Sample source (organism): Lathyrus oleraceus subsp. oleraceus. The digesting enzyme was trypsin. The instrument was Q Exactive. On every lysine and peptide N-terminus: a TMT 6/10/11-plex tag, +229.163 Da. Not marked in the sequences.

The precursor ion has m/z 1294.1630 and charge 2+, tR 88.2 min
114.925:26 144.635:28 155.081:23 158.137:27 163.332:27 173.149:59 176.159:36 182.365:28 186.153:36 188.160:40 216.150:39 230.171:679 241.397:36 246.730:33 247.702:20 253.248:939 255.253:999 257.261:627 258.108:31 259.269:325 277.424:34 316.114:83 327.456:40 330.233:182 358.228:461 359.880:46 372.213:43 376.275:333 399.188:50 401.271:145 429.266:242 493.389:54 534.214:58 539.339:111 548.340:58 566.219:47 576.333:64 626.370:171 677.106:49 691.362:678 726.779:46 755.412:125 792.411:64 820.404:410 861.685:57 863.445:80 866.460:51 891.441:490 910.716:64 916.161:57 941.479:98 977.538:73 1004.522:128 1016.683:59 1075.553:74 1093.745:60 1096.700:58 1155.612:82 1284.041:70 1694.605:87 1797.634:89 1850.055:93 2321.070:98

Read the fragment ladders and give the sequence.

A precursor at m/z 1294.1630 with charge 2+ means a neutral mass of 2586.311 Da.

y series | from C-terminus | start H2O + H+ (19.018):
y1 376.275: +357.257 = K(+229.16)
y2 539.339: +163.064 = Y
y3 626.370: +87.031 = S
y4 755.412: +129.042 = E
y? 941.479: +186.067 = maybe W, or A + D, or E + G; order not shown
y? 1155.612: +214.133 = maybe L/I + T; order not shown
Step from the final y ion to the whole peptide (MH+): 1431.71 = an open gap

From the N-terminus, the b series, with one proton (1.007) as its origin:
b1 358.228: +357.221 = Q with the terminal +229.16
b2 429.266: +71.038 = A
b3 576.333: +147.067 = F
b4 691.362: +115.029 = D
b5 820.404: +129.042 = E
b6 891.441: +71.037 = A
b7 1004.522: +113.081 = L/I
b8 1075.553: +71.031 = A

Across the two ladders, b 1075.553 to the complement of y 1155.612: 357.16 = an open gap

From these steps alone: QAFDEALA[357.16][214.133][186.067]ESYK. Each L may be isoleucine.

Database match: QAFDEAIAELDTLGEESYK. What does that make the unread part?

357.16 = ELD (calculated 357.154)
214.133 = TL (calculated 214.132)
186.067 = GE (calculated 186.064)
The peptide's calculated mass is 2586.311 Da.

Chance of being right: 0.99
Fragment ions:
m/z 376.275: y1 +K
m/z 539.339: y2 +Y
m/z 626.370: y3 +S
m/z 755.412: y4 +E
m/z 941.479: y6 +GE
m/z 1155.612: y8 +TL
m/z 792.411: y12++
m/z 358.228: b1 +Q
m/z 429.266: b2 +A
m/z 576.333: b3 +F
m/z 691.362: b4 +D
m/z 820.404: b5 +E
m/z 891.441: b6 +A
m/z 1004.522: b7 +I
m/z 1075.553: b8 +A
m/z 330.233: a1
m/z 401.271: a2
m/z 548.340: a3
m/z 863.445: a6
m/z 316.114: internal DEA
m/z 230.171: tag ion